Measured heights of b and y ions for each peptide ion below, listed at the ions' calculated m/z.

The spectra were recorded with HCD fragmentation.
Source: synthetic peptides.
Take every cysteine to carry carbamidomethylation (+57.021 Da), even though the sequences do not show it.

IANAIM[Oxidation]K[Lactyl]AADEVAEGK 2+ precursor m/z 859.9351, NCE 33
-----
147.1128   16 [y1]
185.1284   34 [b2]
204.1343   54 [y2]
299.1714   100 [b3]
333.1768   24 [y3]
370.2085   88 [b4]
404.2140   56 [y4]
483.2926   10 [b5]
503.2824   32 [y5]
618.7925   14 [y11^2]
630.3279   5 [b6]
632.3250   38 [y6]
675.3345   16 [y12^2]
747.3519   31 [y7]
818.3890   60 [y8]
830.4440   6 [b7]
889.4261   87 [y9]
901.4811   4 [b8]
1087.5452   3 [b10]
1089.5422   78 [y10]
1216.5878   4 [b11]
1236.5776   78 [y11]
1349.6617   26 [y12]
1420.6989   10 [y13]
1534.7417   4 [y14]
-----

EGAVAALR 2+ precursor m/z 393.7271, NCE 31
-----
175.1190   24 [y1]
187.0713   9 [b2]
215.6423   1 [y4^2]
258.1085   9 [b3]
265.1765   5 [y5^2]
288.2030   19 [y2]
357.1768   1 [b4]
359.2401   34 [y3]
428.2140   1 [b5]
430.2773   100 [y4]
499.2511   1 [b6]
529.3456   21 [y5]
600.3828   8 [y6]
612.3351   1 [b7]
657.4042   5 [y7]
-----

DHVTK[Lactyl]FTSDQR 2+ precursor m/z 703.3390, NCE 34
-----
175.1190   28 [y1]
253.0931   100 [b2]
303.1775   57 [y2]
327.1663   2 [b5^2]
352.1616   36 [b3]
453.2092   7 [b4]
505.2365   4 [y4]
606.2842   10 [y5]
645.8255   3 [y10^2]
653.3253   5 [b5]
753.3526   25 [y6]
901.4414   3 [b7]
953.4687   14 [y7]
1054.5164   60 [y8]
1153.5848   33 [y9]
-----

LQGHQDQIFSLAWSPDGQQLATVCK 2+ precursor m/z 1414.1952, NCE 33
-----
307.1435   100 [y2]
406.2119   37 [y3]
436.2303   26 [b4]
507.2596   55 [y4]
564.2889   35 [b5]
578.2966   62 [y5]
679.3158   78 [b6]
691.3807   34 [y6]
807.3744   99 [b7]
819.4393   18 [y7]
920.4584   63 [b8]
1004.5193   40 [y9]
1067.5269   42 [b9]
1154.5588   27 [b10]
1216.5990   63 [y11]
1267.6429   22 [b11]
1303.6311   53 [y12]
1338.6801   49 [b12]
1489.7104   21 [y13]
1524.7594   16 [b13]
1560.7476   16 [y14]
-----

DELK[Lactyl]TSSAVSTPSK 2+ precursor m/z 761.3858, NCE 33
-----
147.1128   18 [y1]
234.1448   13 [y2]
245.0768   56 [b2]
331.1976   74 [y3]
358.1609   15 [b3]
432.2453   18 [y4]
519.2773   25 [y5]
558.2770   10 [b4]
582.8090   5 [y11^2]
618.3457   8 [y6]
659.3246   3 [b5]
689.3828   11 [y7]
776.4149   13 [y8]
863.4469   47 [y9]
964.4946   100 [y10]
1003.4942   5 [b9]
1164.6107   28 [y11]
1277.6947   8 [y12]
-----

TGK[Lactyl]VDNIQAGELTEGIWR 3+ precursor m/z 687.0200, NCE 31
-----
175.1190   23 [y1]
287.1476   1 [b5^2]
344.1690   13 [b6^2]
359.1925   41 [b3]
361.1983   20 [y2]
400.7111   11 [b7^2]
437.7427   2 [y7^2]
458.2609   18 [b4]
464.7404   4 [b8^2]
474.2823   7 [y3]
500.2589   7 [b9^2]
502.2640   1 [y8^2]
528.7697   7 [b10^2]
531.3038   55 [y4]
566.2933   1 [y10^2]
573.2878   10 [b5]
593.2910   3 [b11^2]
649.8329   1 [b12^2]
660.3464   36 [y5]
687.3308   100 [b6]
700.3568   5 [b13^2]
761.3940   78 [y6]
793.3889   2 [b15^2]
800.4149   25 [b7]
874.4781   34 [y7]
928.4734   6 [b8]
999.5106   2 [b9]
1003.5208   16 [y8]
1056.5320   2 [b10]
1060.5422   54 [y9]
1131.5793   54 [y10]
1185.5746   5 [b11]
1259.6378   7 [y11]
1486.7649   1 [y13]
1585.7704   2 [b15]
-----

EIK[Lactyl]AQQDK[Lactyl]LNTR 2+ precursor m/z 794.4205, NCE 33
-----
175.1190   100 [y1]
390.2096   14 [y3]
443.2500   10 [b3]
503.2936   10 [y4]
703.4097   15 [y5]
818.4366   15 [y6]
946.4952   28 [y7]
1074.5538   32 [y8]
1145.5909   52 [y9]
1345.7070   24 [y10]
-----

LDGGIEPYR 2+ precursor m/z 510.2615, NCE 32
-----
175.1190   36 [y1]
229.1183   34 [b2]
286.1397   13 [b3]
338.1823   3 [y2]
339.1845   5 [y5^2]
343.1612   13 [b4]
435.2350   58 [y3]
456.2453   1 [b5]
564.2776   45 [y4]
677.3617   19 [y5]
734.3832   10 [y6]
791.4046   100 [y7]
906.4316   59 [y8]
-----

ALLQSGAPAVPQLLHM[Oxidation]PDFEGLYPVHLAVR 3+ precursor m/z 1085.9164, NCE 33
-----
175.1190   25 [y1]
185.1284   60 [b2]
274.1874   4 [y2]
298.2125   22 [b3]
345.2245   11 [y3]
396.2480   2 [y7^2]
426.2711   8 [b4]
458.3085   10 [y4]
513.3031   16 [b5]
570.3246   5 [b6]
595.3674   15 [y5]
641.3617   10 [b7]
694.4359   3 [y6]
738.4145   1 [b8]
791.4886   53 [y7]
806.9277   4 [y14^2]
880.4454   2 [y15^2]
948.9749   7 [y16^2]
954.5519   24 [y8]
1005.5169   3 [y17^2]
1062.0590   4 [y18^2]
1067.6360   5 [y9]
1124.6575   32 [y10]
1126.0883   3 [y19^2]
1151.5986   4 [b22^2]
1174.6146   48 [y20^2]
1224.1488   7 [y21^2]
1253.7001   12 [y11]
1308.1937   29 [y23^2]
1343.7123   3 [y24^2]
1372.2230   6 [y25^2]
1400.7686   34 [y12]
1415.7391   9 [y26^2]
1515.7954   2 [y13]
1612.8481   100 [y14]
1759.8835   8 [y15]
1896.9425   6 [y16]
-----

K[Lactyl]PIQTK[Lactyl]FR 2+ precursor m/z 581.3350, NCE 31
-----
175.1190   54 [y1]
298.1761   64 [b2]
322.1874   21 [y2]
376.2085   3 [y5^2]
411.2602   83 [b3]
481.2769   60 [y7^2]
522.3035   22 [y3]
539.3188   14 [b4]
623.3511   74 [y4]
640.3665   3 [b5]
751.4097   100 [y5]
840.4825   1 [b6]
864.4938   58 [y6]
961.5466   50 [y7]
-----

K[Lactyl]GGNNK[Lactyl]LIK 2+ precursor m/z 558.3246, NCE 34
-----
147.1128   74 [y1]
258.1448   16 [b2]
260.1969   29 [y2]
315.1663   20 [b3]
372.1878   17 [b6^2]
373.2809   11 [y3]
429.2092   7 [b4]
429.7558   28 [y7^2]
543.2521   19 [b5]
573.3970   5 [y4]
687.4399   12 [y5]
743.3682   12 [b6]
856.4523   5 [b7]
858.5043   72 [y7]
915.5258   100 [y8]
-----

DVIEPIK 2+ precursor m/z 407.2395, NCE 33
-----
147.1128   100 [y1]
215.1026   7 [b2]
260.1969   37 [y2]
357.2496   41 [y3]
486.2922   4 [y4]
599.3763   14 [y5]
-----